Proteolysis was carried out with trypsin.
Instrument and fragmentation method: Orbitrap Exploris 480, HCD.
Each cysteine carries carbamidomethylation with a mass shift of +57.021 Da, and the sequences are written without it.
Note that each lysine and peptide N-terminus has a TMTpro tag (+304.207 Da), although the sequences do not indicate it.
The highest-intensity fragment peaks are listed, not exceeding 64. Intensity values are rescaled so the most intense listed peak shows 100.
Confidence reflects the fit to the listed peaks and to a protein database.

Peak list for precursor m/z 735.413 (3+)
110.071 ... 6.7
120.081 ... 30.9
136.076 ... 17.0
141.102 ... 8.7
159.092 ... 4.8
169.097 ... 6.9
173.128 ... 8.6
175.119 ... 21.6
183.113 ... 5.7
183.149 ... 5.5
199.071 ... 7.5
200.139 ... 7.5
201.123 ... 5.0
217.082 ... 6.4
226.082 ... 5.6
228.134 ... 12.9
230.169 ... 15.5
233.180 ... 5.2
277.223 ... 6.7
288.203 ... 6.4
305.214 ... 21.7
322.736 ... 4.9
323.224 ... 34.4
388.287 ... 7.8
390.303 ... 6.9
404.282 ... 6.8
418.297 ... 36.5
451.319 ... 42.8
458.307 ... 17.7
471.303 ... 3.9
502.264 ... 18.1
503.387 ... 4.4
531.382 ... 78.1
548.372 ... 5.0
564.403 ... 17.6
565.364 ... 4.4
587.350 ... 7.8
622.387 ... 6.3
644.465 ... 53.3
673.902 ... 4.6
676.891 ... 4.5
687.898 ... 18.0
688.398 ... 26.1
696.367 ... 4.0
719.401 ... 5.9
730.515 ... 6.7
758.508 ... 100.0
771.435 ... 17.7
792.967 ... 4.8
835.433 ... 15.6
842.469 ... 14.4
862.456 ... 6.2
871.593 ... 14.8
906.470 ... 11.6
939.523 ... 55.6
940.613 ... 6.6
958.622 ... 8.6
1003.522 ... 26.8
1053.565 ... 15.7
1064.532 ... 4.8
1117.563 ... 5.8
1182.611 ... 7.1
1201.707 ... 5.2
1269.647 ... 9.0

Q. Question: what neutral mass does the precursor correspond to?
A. Mass (neutral) 2203.217 Da, computed as (m/z − 1.00728) × 3.

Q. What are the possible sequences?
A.
- LLLNLSENPAM(ox)TEGLLR [0.99]

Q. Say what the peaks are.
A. 758.508 (b4), 531.382 (b2), 939.523 (y9-CH4SO), 644.465 (b3), 418.297 (b1), 1003.522 (y9), 688.398 (y6), 305.214 (intact tag), 175.119 (y1), 502.264 (y9++), 458.307 (y4), 771.435 (y7-CH4SO), 1053.565 (y10-CH4SO), 835.433 (y7), 871.593 (b5), 842.469 (y8-CH4SO), 228.134 (internal LN), 906.470 (y8), 1269.647 (y12-CH4SO), 141.102 (internal PA-CO), 173.128 (internal LS-CO), 958.622 (b6), 587.350 (y5), 199.071 (internal SE-H2O), 200.139 (internal LN-CO), 1182.611 (y11-CH4SO), 390.303 (a1), 169.097 (internal PA), 730.515 (a4), 940.613 (b6-H2O), 217.082 (internal SE), 288.203 (y2), 1117.563 (y10), 183.113 (internal LS-H2O), 1201.707 (b8), 201.123 (internal LS), 503.387 (a2)